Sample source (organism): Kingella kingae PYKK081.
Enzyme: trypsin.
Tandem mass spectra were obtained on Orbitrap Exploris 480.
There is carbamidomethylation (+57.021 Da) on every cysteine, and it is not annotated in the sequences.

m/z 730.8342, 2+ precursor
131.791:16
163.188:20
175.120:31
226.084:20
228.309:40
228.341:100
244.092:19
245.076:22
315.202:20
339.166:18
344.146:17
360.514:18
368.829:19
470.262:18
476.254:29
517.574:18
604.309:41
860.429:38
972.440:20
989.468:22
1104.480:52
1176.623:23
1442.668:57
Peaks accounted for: 175.120: y1 +R, 476.254: y4 +ETA, 604.309: y5 +Q, 860.429: y7 +QQ, 989.468: y8 +E, 1104.480: y9 +D, 244.092: b2 +QD, 972.440: y8-17, 226.084: b2-18, 339.166: b3-18, 245.076: internal DE, 344.146: internal DLD
Call: QDLDEQQQETAR
Chance of being right: 99%
Modified residues: none
Molecular formula: C57H93N19O26
Cleavages seen: 7 of 11
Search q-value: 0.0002
Protein: Lipoprotein (NCTC10529_02023, A0AAX2J6Y5)